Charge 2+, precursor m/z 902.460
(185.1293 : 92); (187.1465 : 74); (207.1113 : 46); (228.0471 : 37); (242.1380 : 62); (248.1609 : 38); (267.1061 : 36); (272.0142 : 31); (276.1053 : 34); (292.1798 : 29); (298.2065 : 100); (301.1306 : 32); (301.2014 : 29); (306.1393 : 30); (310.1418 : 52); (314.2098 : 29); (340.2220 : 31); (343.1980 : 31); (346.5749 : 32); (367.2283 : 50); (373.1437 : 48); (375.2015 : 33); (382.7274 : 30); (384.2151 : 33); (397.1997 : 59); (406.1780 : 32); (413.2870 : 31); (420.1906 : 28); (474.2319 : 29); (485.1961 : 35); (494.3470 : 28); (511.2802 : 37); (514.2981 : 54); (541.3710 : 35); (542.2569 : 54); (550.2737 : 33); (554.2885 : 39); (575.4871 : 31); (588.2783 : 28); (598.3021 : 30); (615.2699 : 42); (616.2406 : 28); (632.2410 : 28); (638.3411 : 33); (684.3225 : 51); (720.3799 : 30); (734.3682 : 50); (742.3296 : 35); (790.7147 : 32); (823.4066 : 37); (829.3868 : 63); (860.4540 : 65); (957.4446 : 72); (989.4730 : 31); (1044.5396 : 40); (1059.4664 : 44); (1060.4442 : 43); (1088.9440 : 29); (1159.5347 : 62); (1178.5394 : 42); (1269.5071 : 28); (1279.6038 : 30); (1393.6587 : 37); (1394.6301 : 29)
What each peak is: {"y2 +TK": 248.16, "y4 +MY": 542.26, "y6 +AE": 742.33, "y9 +GGT": 957.44, "y11 +TT": 1159.53, "b2 +LA": 185.13}
Matches: {"LALLSFTTGGTAEMYTK": 0.90}
Calculated mass: 1802.9124 Da
Explained intensity: 14%
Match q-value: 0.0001
Neutral mass: 1802.905 Da

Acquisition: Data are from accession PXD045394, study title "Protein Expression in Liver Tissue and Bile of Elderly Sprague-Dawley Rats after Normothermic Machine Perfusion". Sample origin: Rattus norvegicus. The study asks how donor age affects liver graft quality during normothermic ex vivo machine perfusion. Livers from 3- and 12-month-old rats were either perfused for 6 hours at 37 °C or kept in static cold storage as reference (6 per group). Liver tissue and bile after perfusion were analysed by label-free proteomics. Sample conditions: strain: Sprague-Dawley; material: liver tissue. enzyme=trypsin. These spectra were measured on impact II.